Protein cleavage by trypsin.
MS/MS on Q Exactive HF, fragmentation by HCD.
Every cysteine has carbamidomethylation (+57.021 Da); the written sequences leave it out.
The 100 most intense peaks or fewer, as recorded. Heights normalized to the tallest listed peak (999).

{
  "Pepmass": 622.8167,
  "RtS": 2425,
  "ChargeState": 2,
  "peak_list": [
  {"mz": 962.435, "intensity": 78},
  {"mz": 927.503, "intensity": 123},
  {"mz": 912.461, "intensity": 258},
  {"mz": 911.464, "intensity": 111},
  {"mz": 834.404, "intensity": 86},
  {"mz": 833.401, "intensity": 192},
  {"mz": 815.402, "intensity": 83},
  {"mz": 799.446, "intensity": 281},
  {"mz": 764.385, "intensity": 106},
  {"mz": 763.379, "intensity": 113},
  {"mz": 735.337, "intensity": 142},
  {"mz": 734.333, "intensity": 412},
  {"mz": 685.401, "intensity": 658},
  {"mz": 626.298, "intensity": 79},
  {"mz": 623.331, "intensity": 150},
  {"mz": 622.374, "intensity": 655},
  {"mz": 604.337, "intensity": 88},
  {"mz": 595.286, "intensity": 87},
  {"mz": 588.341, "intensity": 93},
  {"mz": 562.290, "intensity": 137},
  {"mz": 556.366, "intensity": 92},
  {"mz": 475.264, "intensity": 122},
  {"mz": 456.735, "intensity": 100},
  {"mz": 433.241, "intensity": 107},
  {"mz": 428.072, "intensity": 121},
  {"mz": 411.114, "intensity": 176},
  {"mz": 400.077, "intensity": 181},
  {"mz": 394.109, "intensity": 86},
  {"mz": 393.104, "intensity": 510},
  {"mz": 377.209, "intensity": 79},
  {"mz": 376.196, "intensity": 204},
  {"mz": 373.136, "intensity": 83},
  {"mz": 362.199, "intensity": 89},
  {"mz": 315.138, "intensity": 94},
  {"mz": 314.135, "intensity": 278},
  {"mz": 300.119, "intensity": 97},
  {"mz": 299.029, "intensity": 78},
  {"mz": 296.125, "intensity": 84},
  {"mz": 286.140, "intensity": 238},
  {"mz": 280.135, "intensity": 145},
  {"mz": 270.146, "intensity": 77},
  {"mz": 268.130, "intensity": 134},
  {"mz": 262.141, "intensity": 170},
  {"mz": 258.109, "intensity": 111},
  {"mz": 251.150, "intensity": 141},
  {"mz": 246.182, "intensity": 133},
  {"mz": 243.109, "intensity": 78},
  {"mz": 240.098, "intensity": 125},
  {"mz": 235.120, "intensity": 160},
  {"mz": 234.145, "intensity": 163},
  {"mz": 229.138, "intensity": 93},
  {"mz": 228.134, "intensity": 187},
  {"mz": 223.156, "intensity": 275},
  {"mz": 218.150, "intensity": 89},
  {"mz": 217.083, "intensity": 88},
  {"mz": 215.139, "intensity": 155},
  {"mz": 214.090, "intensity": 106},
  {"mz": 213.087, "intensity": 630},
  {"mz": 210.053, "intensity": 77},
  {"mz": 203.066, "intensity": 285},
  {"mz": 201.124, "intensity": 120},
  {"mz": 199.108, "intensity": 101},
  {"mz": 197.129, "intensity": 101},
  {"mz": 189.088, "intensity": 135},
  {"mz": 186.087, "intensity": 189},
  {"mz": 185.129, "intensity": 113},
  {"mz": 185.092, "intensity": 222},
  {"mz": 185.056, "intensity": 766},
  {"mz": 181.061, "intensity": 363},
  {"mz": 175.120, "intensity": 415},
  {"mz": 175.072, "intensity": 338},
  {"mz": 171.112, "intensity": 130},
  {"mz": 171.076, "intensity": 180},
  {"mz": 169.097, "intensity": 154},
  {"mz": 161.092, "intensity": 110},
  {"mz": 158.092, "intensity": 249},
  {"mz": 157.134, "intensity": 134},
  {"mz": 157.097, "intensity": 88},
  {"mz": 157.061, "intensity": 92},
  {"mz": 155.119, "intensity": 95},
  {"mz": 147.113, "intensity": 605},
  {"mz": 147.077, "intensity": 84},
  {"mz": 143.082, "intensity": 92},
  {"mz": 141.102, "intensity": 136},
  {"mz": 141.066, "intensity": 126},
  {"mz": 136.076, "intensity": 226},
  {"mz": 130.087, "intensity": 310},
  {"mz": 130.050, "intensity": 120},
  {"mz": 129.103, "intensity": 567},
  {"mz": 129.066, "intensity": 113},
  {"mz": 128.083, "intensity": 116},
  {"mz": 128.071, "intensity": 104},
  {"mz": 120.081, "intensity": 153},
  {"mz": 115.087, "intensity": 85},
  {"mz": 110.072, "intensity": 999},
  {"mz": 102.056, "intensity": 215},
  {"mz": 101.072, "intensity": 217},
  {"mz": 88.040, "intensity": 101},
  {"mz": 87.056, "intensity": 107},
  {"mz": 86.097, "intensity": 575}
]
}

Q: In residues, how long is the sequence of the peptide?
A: 11 residues long.

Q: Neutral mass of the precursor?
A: Neutral mass = 2 × (m/z − 1.00728) = 1243.619 Da.

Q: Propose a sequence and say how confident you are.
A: TSEQNPLVNSR
Assignment confidence: 99%

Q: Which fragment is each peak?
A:
685.401: y6
86.097: immonium L/I
175.120: y1
799.446: y7
158.092: y1-NH3
101.072: immonium Q
102.056: immonium E
376.196: y3
171.076: b2-H2O
189.088: b2
927.503: y8
475.264: y4
161.092: a2
87.056: immonium N
300.119: b3-H2O

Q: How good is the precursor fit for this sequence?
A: Against the calculated m/z of 622.8151, the error is +2.5 ppm.

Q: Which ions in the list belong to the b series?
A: b2.

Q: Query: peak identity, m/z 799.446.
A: Ion y7 is the peak at m/z 799.446: the last 7 residues (NPLVNSR), charge 1+.

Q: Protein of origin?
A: Probable tubulin polyglutamylase ttll-15 (ttll-15, Q21279, Caenorhabditis elegans), residues 417 to 427.